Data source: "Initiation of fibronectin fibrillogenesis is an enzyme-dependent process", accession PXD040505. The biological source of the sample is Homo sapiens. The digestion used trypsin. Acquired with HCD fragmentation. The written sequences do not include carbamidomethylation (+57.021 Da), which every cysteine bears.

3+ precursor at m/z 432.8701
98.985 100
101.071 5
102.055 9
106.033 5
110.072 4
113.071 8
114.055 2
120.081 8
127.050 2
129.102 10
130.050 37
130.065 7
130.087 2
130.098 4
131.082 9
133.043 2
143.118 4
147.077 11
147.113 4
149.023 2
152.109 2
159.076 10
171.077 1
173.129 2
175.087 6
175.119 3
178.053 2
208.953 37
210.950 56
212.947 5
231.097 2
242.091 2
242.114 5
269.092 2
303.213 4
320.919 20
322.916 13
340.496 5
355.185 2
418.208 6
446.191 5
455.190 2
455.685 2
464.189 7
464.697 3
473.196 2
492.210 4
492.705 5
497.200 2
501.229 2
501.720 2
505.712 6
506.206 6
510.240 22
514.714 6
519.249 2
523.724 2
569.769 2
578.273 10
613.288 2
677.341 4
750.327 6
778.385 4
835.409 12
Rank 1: ASTW[Oxidation]GTVCDRK
Confidence in the match: 90%
Modified residues: oxidation on W4
Elemental formula: C53H85N17O19S
Theoretical neutral mass: 1295.5928 Da
Precursor error: -3.4 ppm
Bonds covered: 9 of 10
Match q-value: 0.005
Precursor neutral mass: 1295.588 Da
Explained peaks: 147.113 (y1), 303.213 (y2), 152.109 (y2++), 578.273 (y4), 677.341 (y5), 778.385 (y6), 835.409 (y7), 418.208 (y7++), 519.249 (y8++), 569.769 (y9++), 613.288 (y10++), 159.076 (b2), 129.102 (y1-H2O), 130.087 (y1-NH3), 510.240 (y8-H2O++), 242.114 (b3-H2O), 131.082 (a2), 133.043 (immonium C(cam))